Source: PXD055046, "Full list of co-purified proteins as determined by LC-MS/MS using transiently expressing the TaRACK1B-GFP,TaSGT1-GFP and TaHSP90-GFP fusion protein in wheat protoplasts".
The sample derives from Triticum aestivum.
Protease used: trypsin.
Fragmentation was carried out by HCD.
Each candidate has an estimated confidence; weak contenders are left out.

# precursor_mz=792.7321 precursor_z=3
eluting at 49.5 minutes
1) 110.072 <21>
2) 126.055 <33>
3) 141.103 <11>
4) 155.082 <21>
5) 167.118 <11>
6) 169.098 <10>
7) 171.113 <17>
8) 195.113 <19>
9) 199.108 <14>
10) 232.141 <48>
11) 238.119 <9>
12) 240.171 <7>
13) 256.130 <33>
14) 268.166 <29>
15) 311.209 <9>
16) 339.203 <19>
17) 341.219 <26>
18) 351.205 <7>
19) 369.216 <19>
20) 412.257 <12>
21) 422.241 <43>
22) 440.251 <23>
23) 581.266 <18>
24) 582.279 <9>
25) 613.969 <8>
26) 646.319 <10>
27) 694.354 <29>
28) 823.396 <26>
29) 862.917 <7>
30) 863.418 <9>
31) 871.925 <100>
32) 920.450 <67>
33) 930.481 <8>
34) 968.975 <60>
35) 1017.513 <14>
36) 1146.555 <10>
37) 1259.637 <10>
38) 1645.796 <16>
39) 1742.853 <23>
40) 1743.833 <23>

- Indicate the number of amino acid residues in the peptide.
  Peptide length = 23 residues.

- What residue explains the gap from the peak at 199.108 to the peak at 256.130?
  The gap comes to 57.022. The residue that fits is glycine (G), residue mass 57.021.

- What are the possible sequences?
  - TPGLAPPPPSSDLESHVLFSDGR [0.99]

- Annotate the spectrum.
  110.072 (immonium H) | 141.103 (internal AP-CO) | 155.082 (internal PG) | 167.118 (internal PP-CO) | 169.098 (internal AP) | 171.113 (a2) | 195.113 (internal PP) | 199.108 (b2) | 232.141 (y2) | 238.119 (b3-H2O) | 256.130 (b3) | 268.166 (internal PGL) | 339.203 (internal PGLA) | 341.219 (a4) | 351.205 (b4-H2O) | 369.216 (b4) | 412.257 (a5) | 422.241 (b5-H2O) | 440.251 (b5) | 581.266 (y5) | 694.354 (y6) | 823.396 (y15++) | 862.917 (y16-H2O++) | 863.418 (y16-NH3++) | 871.925 (y16++) | 920.450 (y17++) | 930.481 (y8) | 968.975 (y18++) | 1017.513 (y9) | 1146.555 (y10) | 1259.637 (y11) | 1645.796 (y15) | 1742.853 (y16)

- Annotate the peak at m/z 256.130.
  m/z 256.130 is due to b3, that is, the first 3 residues (TPG), charge 1+.

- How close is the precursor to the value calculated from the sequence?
  We calculate m/z 792.7325, so the error is -0.5 ppm.

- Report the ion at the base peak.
  What appears at m/z 871.925 is y16++, namely the last 16 residues (PPSSDLESHVLFSDGR), charge 2+.